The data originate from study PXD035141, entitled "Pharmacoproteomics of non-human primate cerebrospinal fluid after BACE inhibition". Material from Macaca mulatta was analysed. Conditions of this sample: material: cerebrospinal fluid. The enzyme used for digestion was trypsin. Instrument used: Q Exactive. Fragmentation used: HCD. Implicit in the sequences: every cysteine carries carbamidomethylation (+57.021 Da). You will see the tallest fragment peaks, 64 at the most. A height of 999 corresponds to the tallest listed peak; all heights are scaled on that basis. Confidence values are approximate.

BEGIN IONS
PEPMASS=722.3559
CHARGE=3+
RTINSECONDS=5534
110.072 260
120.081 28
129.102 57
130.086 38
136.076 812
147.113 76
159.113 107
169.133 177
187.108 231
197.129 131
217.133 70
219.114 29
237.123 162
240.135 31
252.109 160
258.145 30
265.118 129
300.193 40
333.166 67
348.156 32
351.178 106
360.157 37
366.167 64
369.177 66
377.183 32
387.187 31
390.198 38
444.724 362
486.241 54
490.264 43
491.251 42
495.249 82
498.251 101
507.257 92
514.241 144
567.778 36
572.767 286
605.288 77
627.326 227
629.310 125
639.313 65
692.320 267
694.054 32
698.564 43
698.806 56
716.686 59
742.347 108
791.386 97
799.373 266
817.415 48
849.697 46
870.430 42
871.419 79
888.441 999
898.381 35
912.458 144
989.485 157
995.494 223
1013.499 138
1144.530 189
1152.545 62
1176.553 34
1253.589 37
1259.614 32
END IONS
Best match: HNVYIN[Deamidated]GITYTPVSNTNEK [99%]
Modified residues: deamidation on N6
Elemental formula: C95H145N25O33
Precursor error: +1.0 ppm
Matched intensity: 86%
Bonds covered: 16 of 18
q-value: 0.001
Neutral mass: 2164.046 Da
Order not fixed by the main ion series: H1-N2, N17-E18
Annotation:
| m/z | ion |
|---|---|
| 147.11 | y1 |
| 390.20 | y3 |
| 491.25 | y4 |
| 605.29 | y5 |
| 692.32 | y6 |
| 791.39 | y7 |
| 888.44 | y8 |
| 444.72 | y8^2+ |
| 989.49 | y9 |
| 495.25 | y9^2+ |
| 1152.55 | y10 |
| 1253.59 | y11 |
| 252.11 | b2 |
| 351.18 | b3 |
| 514.24 | b4 |
| 627.33 | b5 |
| 742.35 | b6 |
| 799.37 | b7 |
| 912.46 | b8 |
| 1013.50 | b9 |
| 507.26 | b9^2+ |
| 639.31 | b11^2+ |
| 129.10 | y1-H2O |
| 130.09 | y1-NH3 |
| 258.15 | y2-H2O |
| 237.12 | y4-H2O^2+ |
| 870.43 | y8-H2O |
| 871.42 | y8-NH3 |
| 486.24 | y9-H2O^2+ |
| 567.78 | y10-H2O^2+ |
| 817.42 | y15-H2O^2+ |
| 333.17 | b3-H2O |
| 995.49 | b9-H2O |
| 498.25 | b9-H2O^2+ |
| 1259.61 | b11-H2O |
| 716.69 | prec-NH3^3+ |
| 159.11 | int. VS-CO |
| 169.13 | int. PV-CO |
| 187.11 | int. VS |
| 197.13 | int. PV |
| 265.12 | int. TY |
| 348.16 | int. TYT-H2O |
| 366.17 | int. TYT |
| 377.18 | int. NVY |
| 387.19 | int. N[Deamidated]GIT |
| 490.26 | int. NVYI |
| 110.07 | Imm-H |
| 136.08 | Imm-Y |